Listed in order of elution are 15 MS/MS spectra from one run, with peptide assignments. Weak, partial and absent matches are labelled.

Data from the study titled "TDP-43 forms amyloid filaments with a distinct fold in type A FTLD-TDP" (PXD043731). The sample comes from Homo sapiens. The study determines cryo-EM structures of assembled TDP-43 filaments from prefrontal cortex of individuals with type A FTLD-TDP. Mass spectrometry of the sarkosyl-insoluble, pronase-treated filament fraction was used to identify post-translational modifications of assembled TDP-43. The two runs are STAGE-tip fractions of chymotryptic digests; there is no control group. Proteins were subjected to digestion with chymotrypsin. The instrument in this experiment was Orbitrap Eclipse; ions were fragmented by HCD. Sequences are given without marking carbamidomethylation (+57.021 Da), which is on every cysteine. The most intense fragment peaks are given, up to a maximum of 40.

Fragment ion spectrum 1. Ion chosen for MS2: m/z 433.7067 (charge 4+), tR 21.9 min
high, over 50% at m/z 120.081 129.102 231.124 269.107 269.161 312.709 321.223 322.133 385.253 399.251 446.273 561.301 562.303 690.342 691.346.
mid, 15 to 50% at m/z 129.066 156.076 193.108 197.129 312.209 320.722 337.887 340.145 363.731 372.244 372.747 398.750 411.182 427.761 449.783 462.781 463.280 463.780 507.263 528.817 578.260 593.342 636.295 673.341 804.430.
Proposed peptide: HMAAQGDHVECVKHL (confidence 90%)
Fragment matches: b2 = 269.107, y2 = 269.161, b3-H2O = 322.133, b3 = 340.145, b4 = 411.182, b6-H2O = 578.260

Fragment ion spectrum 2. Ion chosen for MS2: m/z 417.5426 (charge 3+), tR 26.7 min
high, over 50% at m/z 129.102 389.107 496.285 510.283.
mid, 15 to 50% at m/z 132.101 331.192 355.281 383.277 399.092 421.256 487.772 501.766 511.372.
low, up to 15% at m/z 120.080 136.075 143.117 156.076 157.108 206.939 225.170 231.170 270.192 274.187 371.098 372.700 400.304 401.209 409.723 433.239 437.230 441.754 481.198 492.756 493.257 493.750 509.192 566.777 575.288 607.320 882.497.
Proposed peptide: TEREQGEVRF (confidence 90%)
Fragment matches: imm(F) = 120.080, y3 = 421.256, y8-H2O++ = 501.766, y9-NH3++ = 566.777, y9++ = 575.288, y5 = 607.320

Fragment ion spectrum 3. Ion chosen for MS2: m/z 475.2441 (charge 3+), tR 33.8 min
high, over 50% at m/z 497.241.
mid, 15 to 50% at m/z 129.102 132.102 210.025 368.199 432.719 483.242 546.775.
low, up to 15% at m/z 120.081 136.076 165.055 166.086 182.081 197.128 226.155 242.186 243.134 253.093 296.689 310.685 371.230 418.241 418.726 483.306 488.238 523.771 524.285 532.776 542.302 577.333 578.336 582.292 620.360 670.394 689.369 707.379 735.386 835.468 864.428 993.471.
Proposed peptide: VRQVHDEEVAEL (confidence 99%)
Fragment matches: b2-NH3++ = 120.081, y1 = 132.102, y2-H2O = 243.134, internal HD = 253.093, b5++ = 310.685, b6++ = 368.199, b7++ = 432.719, b4 = 483.306, b8-H2O++ = 488.238, b8++ = 497.241, b9++ = 546.775, b10++ = 582.292, b5 = 620.360, b6 = 735.386, b7 = 864.428, b8 = 993.471

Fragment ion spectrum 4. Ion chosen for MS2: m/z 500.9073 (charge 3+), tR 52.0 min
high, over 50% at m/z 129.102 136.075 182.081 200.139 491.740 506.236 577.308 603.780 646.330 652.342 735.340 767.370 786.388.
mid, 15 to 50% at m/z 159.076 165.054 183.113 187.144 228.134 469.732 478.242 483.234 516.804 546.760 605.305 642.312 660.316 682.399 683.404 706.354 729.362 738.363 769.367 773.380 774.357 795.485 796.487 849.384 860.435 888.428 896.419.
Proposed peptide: DRFSVEDSRNLY (confidence 99%)
Fragment matches: imm(Y) = 136.075, y1 = 182.081, a4 = 478.242, b4 = 506.236, b9++ = 546.760, a5 = 577.308, b10++ = 603.780, b5 = 605.305, y5 = 652.342, b11++ = 660.316, y6 = 767.370, b7 = 849.384, y7 = 896.419

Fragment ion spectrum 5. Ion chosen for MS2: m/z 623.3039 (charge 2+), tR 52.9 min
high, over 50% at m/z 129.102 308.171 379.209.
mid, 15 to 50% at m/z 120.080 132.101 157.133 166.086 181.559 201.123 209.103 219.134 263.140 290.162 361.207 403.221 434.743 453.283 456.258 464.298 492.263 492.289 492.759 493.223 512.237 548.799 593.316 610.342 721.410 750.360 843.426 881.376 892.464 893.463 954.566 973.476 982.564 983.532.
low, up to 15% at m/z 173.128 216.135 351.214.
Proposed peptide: ATTEAFIDSKY (confidence 60%)
Fragment matches: imm(F) = 120.080, y4 = 512.237, y7 = 843.426

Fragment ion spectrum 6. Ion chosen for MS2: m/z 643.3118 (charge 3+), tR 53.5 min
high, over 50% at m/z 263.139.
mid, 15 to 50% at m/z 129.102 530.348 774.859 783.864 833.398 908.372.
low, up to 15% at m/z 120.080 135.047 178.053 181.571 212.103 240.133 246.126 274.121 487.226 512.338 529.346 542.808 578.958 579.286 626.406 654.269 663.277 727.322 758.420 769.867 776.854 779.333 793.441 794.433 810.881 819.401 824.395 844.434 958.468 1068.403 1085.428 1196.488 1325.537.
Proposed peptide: SNERYEECKEKLVPF (confidence 99%)
Fragment matches: imm(F) = 120.080, y2 = 263.139, b4 = 487.226, b10-H2O++ = 654.269, b10++ = 663.277, b11++ = 727.322, b12-H2O++ = 774.859, b6 = 779.333, b12++ = 783.864, b13-H2O++ = 824.395, b13++ = 833.398, b7 = 908.372, b8 = 1068.403, b9 = 1196.488, b10 = 1325.537

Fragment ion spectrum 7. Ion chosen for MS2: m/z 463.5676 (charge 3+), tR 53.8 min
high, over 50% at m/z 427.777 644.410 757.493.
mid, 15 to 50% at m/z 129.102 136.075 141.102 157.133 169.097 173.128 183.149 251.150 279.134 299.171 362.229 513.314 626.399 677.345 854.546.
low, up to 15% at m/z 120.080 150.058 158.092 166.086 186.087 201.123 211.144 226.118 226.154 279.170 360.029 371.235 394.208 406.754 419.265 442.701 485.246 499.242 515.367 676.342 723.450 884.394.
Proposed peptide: LHCTEKDLIPY (confidence 90%)
Fragment matches: imm(Y) = 136.075, b2 = 251.150, y2 = 279.134, b7++ = 442.701, b8++ = 499.242, b7 = 884.394

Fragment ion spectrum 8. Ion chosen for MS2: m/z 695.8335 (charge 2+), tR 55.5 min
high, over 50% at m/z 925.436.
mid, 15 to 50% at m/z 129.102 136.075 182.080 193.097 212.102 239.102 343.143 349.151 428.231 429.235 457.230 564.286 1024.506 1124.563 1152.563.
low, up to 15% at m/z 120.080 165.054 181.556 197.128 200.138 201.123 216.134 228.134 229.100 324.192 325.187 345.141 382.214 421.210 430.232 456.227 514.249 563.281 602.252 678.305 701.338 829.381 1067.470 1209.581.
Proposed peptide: (pyro)-QIVTNRDDVQGY (confidence 90%)
Fragment matches: imm(Y) = 136.075, y1 = 182.080, a2 = 197.128, internal VQ-CO = 200.138, internal VT = 201.123, internal VQ = 228.134, y2 = 239.102, b3 = 324.192, y3-H2O = 349.151, b8 = 925.436, b9 = 1024.506, y9 = 1067.470, a10 = 1124.563, b10 = 1152.563, b11 = 1209.581

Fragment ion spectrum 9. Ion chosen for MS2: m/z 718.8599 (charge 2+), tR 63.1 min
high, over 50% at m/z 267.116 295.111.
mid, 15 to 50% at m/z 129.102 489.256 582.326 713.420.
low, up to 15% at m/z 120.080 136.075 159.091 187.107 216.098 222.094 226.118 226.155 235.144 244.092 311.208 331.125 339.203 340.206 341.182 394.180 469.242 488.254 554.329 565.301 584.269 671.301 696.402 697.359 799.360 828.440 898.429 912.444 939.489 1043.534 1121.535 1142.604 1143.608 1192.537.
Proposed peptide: MYVSQDPKDQLL (confidence 90%)
Fragment matches: imm(Y) = 136.075, internal VS = 187.107, internal SQ = 216.098, internal PK = 226.155, internal QD = 244.092, a2 = 267.116, b2 = 295.111, internal SQD = 331.125, internal DPK = 341.182, b3 = 394.180, internal QDPK = 469.242, internal PKDQL = 582.326, y6 = 713.420, y7 = 828.440, y9 = 1043.534, y10 = 1142.604, y10 isotope = 1143.608, b10 = 1192.537

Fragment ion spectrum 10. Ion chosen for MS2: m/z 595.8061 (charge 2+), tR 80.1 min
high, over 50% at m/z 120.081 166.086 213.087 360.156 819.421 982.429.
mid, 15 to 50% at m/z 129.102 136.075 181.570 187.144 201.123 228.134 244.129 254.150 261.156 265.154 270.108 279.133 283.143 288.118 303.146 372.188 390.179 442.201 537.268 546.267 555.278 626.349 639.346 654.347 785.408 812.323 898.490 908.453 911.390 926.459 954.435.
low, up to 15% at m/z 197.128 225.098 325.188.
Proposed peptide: SGVQPGIGTEVF (confidence 90%)
Fragment matches: imm(F) = 120.081, y1 = 166.086, internal GIG = 228.134, b3 = 244.129, y2 = 265.154, internal GTE-H2O = 270.108, internal GTE = 288.118, internal VQP = 325.188, b4 = 372.188, internal PGIGTE = 555.278, b7 = 639.346, y8 = 819.421, b10-H2O = 908.453, b10 = 926.459

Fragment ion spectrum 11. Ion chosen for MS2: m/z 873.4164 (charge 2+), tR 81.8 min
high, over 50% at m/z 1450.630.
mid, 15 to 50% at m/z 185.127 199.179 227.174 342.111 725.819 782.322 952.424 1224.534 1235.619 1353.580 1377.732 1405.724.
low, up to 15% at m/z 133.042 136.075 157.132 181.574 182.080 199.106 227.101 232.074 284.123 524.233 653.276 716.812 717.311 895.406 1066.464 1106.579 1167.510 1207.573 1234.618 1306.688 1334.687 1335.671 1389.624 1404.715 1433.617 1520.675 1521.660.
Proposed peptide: ILMYEERAVEVACY (confidence 90%)
Fragment matches: imm(C(cam)) = 133.042, imm(Y) = 136.075, y1 = 182.080, a2 = 199.179, b2 = 227.174, y2 = 342.111, b10 = 1234.618, b12 = 1404.715

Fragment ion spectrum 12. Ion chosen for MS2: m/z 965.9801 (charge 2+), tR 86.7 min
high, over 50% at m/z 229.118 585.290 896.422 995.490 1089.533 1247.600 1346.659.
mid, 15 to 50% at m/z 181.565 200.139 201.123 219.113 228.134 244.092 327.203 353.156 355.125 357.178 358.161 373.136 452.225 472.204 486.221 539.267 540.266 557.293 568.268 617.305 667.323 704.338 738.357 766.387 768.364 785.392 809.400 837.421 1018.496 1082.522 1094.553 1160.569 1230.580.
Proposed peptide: VEENLVSAAGGSISHQVSF (confidence 99%)
Fragment matches: internal NL-CO = 200.139, a2 = 201.123, internal NL = 228.134, b2 = 229.118, internal EN = 244.092, internal NLV = 327.203, internal SHQ = 353.156, internal EEN-H2O = 355.125, internal ENL = 357.178, b3 = 358.161, internal EEN = 373.136, internal SHQV = 452.225, b4 = 472.204, internal EENL = 486.221, a5 = 557.293, b5 = 585.290, y5 = 617.305, y6 = 704.338, y10 = 1018.496, y11 = 1089.533, y12 = 1160.569, y13-NH3 = 1230.580, y13 = 1247.600, y14 = 1346.659

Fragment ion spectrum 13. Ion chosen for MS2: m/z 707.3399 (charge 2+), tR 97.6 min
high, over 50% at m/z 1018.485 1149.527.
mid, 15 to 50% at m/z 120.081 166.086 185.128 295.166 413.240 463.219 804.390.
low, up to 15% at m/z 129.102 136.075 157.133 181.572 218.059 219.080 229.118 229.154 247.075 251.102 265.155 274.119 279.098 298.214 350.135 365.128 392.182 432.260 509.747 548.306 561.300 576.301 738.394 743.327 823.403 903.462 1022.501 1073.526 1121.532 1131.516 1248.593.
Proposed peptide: KFGVEQDVDMVF (confidence 99%)
Fragment matches: imm(F) = 120.081, y1 = 166.086, internal DM-CO = 219.080, internal VE = 229.118, internal DM = 247.075, y2 = 265.155, b4 = 432.260, b9++ = 509.747, b5 = 561.300, b7 = 804.390, b8 = 903.462, b9 = 1018.485, a10 = 1121.532, b10-H2O = 1131.516, b10 = 1149.527, b11 = 1248.593

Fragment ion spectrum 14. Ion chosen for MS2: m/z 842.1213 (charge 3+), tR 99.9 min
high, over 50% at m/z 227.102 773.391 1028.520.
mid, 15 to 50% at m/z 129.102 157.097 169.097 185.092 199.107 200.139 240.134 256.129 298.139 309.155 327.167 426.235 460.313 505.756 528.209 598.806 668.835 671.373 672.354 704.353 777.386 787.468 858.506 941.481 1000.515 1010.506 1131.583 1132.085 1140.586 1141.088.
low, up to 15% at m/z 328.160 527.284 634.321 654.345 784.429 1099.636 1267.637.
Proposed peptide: SVGRQSSAPASPAASAAGLAGQAAKSLL (confidence 90%)
Fragment matches: internal VG-CO = 129.102, internal VG = 157.097, b2-H2O = 169.097, internal SP = 185.092, internal AK = 200.139, internal APA = 240.134, internal SAP = 256.129, internal SAPA = 327.167, internal AGQA = 328.160, y4 = 460.313, b11-H2O++ = 505.756, b13++ = 598.806, b14++ = 634.321, b15-H2O++ = 668.835, b16-H2O++ = 704.353, b8 = 773.391, b18++ = 777.386, y8 = 787.468, y9 = 858.506, b10 = 941.481, a11 = 1000.515, b11-H2O = 1010.506, b11 = 1028.520, y12 = 1099.636, b26-H2O++ = 1131.583, b26-NH3++ = 1132.085, b26++ = 1140.586, b26++ isotope = 1141.088, b14 = 1267.637

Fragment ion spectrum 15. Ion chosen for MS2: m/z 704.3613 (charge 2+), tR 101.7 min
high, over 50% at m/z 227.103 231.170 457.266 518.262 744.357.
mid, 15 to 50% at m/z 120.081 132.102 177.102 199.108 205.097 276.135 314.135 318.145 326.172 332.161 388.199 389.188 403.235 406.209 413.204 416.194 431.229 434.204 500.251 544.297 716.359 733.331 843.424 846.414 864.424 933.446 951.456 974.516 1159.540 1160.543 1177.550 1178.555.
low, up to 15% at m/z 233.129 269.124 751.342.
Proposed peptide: GFAGTPGYLSPEVL (confidence 99%)
Fragment matches: imm(F) = 120.081, y1 = 132.102, a2 = 177.102, internal TP = 199.108, b2 = 205.097, internal PE = 227.103, y2 = 231.170, b3 = 276.135, internal SPE = 314.135, internal PGY = 318.145, internal PEV = 326.172, a5 = 406.209, internal SPEV = 413.204, b5-H2O = 416.194, internal PGYL = 431.229, b5 = 434.204, y4 = 457.266, internal PGYLS = 518.262, y5 = 544.297, b8-H2O = 733.331, b8 = 751.342, b9-H2O = 846.414, b9 = 864.424, b10-H2O = 933.446, b10 = 951.456, y9 = 974.516, b12-H2O = 1159.540, b12-H2O isotope = 1160.543, b12 = 1177.550, b12 isotope = 1178.555